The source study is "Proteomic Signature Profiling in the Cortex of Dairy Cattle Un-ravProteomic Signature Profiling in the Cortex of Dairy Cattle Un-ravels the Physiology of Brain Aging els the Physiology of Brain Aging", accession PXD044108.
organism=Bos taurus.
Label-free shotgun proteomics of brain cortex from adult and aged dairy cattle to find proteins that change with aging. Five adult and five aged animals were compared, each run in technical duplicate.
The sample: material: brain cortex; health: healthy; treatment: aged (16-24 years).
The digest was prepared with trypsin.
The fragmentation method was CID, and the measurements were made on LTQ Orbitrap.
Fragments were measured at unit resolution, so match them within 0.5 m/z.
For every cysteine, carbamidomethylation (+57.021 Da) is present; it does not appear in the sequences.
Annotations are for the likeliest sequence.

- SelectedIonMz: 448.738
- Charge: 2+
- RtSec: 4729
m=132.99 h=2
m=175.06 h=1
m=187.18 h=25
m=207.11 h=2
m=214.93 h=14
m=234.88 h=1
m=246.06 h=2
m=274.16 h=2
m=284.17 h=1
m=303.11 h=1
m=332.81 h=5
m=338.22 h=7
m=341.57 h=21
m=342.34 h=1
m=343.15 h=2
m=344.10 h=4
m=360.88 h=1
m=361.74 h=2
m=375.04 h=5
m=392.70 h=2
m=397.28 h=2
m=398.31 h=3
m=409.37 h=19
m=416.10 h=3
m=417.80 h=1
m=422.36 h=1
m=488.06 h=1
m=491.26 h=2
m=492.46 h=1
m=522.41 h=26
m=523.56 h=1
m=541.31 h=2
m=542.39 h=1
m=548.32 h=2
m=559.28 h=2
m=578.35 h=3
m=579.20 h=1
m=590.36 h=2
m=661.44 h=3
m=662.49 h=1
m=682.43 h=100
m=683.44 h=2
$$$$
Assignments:
| m/z | ion |
|---|---|
| 338.22 | y(2) +YR |
| 409.37 | y(3) +A |
| 522.41 | y(4) +I |
| 682.43 | y(5) +C |
| 341.57 | y(5)²⁺ |
| 398.31 | y(6)²⁺ +L |
| 214.93 | b(2) +TL |
| 375.04 | b(3) +C |
| 541.31 | b(5)-H2O |
| 187.18 | a(2) |
| 523.56 | y(4) 13C |
| 683.44 | y(5) 13C |
Call: TLCIAYR [50%] / TICIAYR [50%]
Leucine and isoleucine cannot be told apart here.
Observed mass: 895.461 Da